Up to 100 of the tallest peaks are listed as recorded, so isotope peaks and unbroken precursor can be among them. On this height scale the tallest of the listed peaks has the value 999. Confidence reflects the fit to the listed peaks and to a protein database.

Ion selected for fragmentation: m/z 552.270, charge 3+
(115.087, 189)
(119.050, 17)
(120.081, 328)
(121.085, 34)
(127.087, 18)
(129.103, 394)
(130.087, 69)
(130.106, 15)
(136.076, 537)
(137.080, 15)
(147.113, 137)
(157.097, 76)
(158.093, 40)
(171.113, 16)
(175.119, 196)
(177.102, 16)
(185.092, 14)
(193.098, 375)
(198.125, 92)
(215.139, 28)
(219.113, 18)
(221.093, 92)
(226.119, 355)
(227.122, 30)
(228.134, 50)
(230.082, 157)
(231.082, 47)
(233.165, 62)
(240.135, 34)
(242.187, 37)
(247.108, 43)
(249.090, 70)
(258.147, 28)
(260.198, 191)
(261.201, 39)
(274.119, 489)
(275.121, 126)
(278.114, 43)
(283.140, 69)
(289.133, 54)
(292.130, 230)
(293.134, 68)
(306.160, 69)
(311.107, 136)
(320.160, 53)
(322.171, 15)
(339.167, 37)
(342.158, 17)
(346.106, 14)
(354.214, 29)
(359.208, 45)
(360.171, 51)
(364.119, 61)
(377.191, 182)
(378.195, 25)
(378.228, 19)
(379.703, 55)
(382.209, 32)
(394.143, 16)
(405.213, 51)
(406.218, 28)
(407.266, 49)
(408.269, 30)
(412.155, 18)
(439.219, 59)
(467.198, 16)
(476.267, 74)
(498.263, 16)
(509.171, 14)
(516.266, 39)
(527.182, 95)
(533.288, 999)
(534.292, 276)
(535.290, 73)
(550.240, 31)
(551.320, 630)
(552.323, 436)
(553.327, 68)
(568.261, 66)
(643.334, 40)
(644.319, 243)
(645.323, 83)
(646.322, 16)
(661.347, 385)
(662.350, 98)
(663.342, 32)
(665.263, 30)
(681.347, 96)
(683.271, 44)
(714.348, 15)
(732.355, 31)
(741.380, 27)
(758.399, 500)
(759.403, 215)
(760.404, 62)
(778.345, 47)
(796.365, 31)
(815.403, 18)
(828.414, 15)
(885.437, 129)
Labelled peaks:
| m/z | ion |
|---|---|
| 175.119 | y1 |
| 306.160 | y2 |
| 476.267 | y4 |
| 533.288 | y5 |
| 661.347 | y6 |
| 758.399 | y7 |
| 379.703 | y7(2+) |
| 157.097 | b2 |
| 320.160 | b3 |
| 467.198 | b4 |
| 683.271 | b6 |
| 158.093 | y1-17 |
| 289.133 | y2-17 |
| 360.171 | y3-17 |
| 516.266 | y5-17 |
| 644.319 | y6-17 |
| 741.380 | y7-17 |
| 550.240 | b5-18 |
| 665.263 | b6-18 |
| 732.355 | b7-64 |
| 778.345 | b7-18 |
| 129.103 | a2 |
| 171.113 | internal VA |
| 198.125 | internal PQ-28 |
| 215.139 | internal IT |
| 226.119 | internal PQ |
| 228.134 | internal GVA |
| 231.082 | internal M[Oxidation]T-18 |
| 249.090 | internal M[Oxidation]T |
| 283.140 | internal PQG |
| 311.107 | internal YM[Oxidation] |
| 346.106 | internal M[Oxidation]TD-18 |
| 364.119 | internal M[Oxidation]TD |
| 382.209 | internal PQGV |
| 394.143 | internal YM[Oxidation]T-18 |
| 412.155 | internal YM[Oxidation]T |
| 527.182 | internal YM[Oxidation]TD |
| 136.076 | Imm-Y |
| 130.106 | a2 13C |
| 137.080 | Imm-Y 13C |
| 227.122 | internal PQ 13C |
| 534.292 | y5 13C |
| 535.290 | y5 13C2 |
| 645.323 | y6-17 13C |
| 646.322 | y6-17 13C2 |
| 662.350 | y6 13C |
| 759.403 | y7 13C |
| 760.404 | y7 13C2 |
Ranked matches:
* GVYM[Oxidation]TDITPQGVAMR - 99%
Molecular formula: C70H115N19O23S2
Explained intensity: 54%
Backbone bonds with an ion: 10 of 14
Neutral mass: 1653.788 Da
Order not shown by the fragments: G1-V2, T5-D6, I7-T8, V12-A13

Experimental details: The material is from Homo sapiens. Proteolytic enzyme: trypsin. Tandem mass spectra were obtained by HCD.